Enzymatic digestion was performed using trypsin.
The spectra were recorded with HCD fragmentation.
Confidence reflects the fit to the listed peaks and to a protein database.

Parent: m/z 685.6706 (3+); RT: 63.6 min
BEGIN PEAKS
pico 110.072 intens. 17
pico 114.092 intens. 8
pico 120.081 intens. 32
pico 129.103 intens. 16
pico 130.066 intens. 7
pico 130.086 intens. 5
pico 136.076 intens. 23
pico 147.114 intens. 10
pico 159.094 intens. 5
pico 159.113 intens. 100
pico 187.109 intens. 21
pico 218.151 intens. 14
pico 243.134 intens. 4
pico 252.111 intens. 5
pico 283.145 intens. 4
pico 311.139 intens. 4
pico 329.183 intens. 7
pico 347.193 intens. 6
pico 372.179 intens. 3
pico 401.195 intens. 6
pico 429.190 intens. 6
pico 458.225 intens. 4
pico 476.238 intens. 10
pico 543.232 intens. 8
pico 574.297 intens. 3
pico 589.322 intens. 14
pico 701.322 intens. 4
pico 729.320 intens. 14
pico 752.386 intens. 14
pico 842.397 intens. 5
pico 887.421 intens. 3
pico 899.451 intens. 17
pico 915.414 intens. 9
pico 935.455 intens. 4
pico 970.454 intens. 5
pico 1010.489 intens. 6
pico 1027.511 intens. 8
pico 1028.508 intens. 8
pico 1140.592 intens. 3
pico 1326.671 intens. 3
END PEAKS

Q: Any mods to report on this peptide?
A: No modifications to list.

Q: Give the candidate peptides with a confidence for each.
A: SVSGFHNWLQFYLEEAK (prob. 0.99)

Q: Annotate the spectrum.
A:
ion	m/z
immonium H	110.072
immonium F	120.081
y1-H2O	129.103
y1-NH3	130.086
immonium Y	136.076
y1	147.114
immonium W	159.094
a2	159.113
b2	187.109
y2	218.151
internal LE	243.134
internal HN	252.111
internal FY-CO	283.145
internal FY	311.139
y3-H2O	329.183
y3	347.193
internal LEE	372.179
internal SGFH	429.190
y4-H2O	458.225
y4	476.238
y5	589.322
y6	752.386
a8	887.421
y7	899.451
b8	915.414
b9-H2O	1010.489
y8	1027.511
b9	1028.508
y9	1140.592
y10	1326.671